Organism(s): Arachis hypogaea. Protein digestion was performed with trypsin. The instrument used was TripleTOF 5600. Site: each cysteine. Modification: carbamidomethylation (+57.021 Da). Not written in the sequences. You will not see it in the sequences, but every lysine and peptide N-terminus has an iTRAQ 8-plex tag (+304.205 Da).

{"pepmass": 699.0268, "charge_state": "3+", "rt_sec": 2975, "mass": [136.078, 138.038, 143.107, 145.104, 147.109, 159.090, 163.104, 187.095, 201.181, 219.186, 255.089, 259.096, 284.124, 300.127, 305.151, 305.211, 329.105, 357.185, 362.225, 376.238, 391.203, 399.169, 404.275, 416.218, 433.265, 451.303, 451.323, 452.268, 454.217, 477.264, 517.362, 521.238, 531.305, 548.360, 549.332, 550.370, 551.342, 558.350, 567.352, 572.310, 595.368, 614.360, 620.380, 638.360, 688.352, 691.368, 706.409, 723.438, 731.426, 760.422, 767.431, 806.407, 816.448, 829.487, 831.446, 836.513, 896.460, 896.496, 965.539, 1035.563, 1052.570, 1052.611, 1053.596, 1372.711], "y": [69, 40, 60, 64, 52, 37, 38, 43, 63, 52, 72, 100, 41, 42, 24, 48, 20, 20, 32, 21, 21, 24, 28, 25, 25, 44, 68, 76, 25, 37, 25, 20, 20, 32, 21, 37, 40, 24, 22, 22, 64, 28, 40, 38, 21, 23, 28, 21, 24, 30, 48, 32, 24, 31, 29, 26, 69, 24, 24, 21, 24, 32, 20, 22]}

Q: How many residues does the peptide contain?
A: 15 residues.

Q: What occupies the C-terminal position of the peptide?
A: R = arginine.

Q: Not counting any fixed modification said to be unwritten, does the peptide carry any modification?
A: The answer is no.

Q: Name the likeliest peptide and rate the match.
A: FVSEEFSELQGHLLR - 99%

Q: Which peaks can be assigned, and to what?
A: tag ion (305.21), b2 (551.34), y5 (595.37), b3-H2O (620.38), y6-NH3 (706.41), y6 (723.44), b4 (767.43), y7 (836.51), b5 (896.46), y8 (965.54), y9-NH3 (1035.56), y9 (1052.57), b9 (1372.71)